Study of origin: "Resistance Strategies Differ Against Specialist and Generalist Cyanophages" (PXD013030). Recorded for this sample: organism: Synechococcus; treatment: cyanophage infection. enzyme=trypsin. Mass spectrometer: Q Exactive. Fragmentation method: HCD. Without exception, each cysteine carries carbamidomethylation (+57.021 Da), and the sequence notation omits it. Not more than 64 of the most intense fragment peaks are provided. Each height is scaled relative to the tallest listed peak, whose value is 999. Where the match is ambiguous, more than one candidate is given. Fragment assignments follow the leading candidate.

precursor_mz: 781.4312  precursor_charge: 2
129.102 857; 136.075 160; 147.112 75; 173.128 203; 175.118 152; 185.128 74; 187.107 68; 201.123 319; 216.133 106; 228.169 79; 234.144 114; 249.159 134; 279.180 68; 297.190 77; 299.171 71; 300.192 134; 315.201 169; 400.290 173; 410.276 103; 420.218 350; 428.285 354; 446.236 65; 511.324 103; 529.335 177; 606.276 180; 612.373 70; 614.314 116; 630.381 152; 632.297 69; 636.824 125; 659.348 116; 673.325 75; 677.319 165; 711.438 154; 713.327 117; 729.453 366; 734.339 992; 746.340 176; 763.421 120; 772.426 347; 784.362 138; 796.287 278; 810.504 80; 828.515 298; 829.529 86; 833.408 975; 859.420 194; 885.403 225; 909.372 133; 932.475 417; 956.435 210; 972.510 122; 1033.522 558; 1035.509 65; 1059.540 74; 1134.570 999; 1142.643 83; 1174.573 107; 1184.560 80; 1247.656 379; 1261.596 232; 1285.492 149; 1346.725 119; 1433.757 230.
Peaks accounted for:
175.118 y1 +R
420.218 y4 +SAS
606.276 y6 +AD
677.319 y7 +A
734.339 y8 +G
833.408 y9 +V
932.475 y10 +V
1033.522 y11 +T
1134.570 y12 +T
1247.656 y13 +I
1346.725 y14 +V
1433.757 y15 +S
216.133 b2 +KS
315.201 b3 +V
428.285 b4 +I
529.335 b5 +T
630.381 b6 +T
729.453 b7 +V
828.515 b8 +V
1142.643 b12
297.190 b3-H2O
410.276 b4-H2O
511.324 b5-H2O
612.373 b6-H2O
711.438 b7-H2O
810.504 b8-H2O
400.290 a4
772.426 prec-H2O++
173.128 internal TV-CO
187.107 internal SV
201.123 internal TV
299.171 internal VGAA
300.192 internal SVI
Candidate peptides:
- KSVITTVVGAADSASR (near certain, 99%)
Mods: none
Mass error: +0.5 ppm
Backbone bonds with an ion: 12 of 15
Order not fixed by the main ion series: A11-D12, S13-S15